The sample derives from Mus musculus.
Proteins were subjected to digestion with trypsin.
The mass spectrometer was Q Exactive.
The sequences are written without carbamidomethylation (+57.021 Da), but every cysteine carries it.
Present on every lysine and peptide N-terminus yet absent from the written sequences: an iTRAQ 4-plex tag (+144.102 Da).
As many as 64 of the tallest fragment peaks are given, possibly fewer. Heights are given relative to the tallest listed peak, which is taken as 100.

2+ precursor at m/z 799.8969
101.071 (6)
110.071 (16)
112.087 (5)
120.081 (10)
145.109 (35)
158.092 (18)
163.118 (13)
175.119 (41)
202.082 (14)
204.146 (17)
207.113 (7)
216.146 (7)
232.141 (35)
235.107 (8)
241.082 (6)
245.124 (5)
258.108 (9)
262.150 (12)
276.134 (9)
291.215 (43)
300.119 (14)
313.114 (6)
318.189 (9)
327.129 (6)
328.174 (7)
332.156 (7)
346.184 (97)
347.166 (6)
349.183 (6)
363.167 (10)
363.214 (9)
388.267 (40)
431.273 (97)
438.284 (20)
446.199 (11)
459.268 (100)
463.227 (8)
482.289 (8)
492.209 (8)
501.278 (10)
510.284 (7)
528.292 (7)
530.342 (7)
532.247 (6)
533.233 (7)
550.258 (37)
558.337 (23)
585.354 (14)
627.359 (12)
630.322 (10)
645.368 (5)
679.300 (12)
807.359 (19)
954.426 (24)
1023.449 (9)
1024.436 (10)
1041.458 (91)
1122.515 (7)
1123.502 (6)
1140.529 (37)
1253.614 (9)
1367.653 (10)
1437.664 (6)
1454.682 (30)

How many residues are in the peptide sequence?
It contains 13 residues.

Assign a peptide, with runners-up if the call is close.
SNLVSFQESNSSR
Chance of being right: 0.99

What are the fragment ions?
175.12 [y1] | 262.15 [y2] | 349.18 [y3] | 463.23 [y4] | 550.26 [y5] | 679.30 [y6] | 807.36 [y7] | 954.43 [y8] | 1041.46 [y9] | 1140.53 [y10] | 1253.61 [y11] | 1367.65 [y12] | 232.14 [b1] | 346.18 [b2] | 459.27 [b3] | 558.34 [b4] | 645.37 [b5] | 158.09 [y1-NH3] | 245.12 [y2-NH3] | 332.16 [y3-NH3] | 446.20 [y4-NH3] | 532.25 [y5-H2O] | 533.23 [y5-NH3] | 1023.45 [y9-H2O] | 1024.44 [y9-NH3] | 1122.52 [y10-H2O] | 1123.50 [y10-NH3] | 328.17 [b2-H2O] | 627.36 [b5-H2O] | 204.15 [a1] | 318.19 [a2] | 431.27 [a3] | 530.34 [a4] | 202.08 [internal-SN] | 207.11 [internal-SF-CO] | 235.11 [internal-SF] | 258.11 [internal-QE] | 276.13 [internal-FQ] | 363.17 [internal-SFQ] | 492.21 [internal-SFQE] | 101.07 [imm Q] | 112.09 [imm R-NH3] | 120.08 [imm F] | 145.11 [tag ion]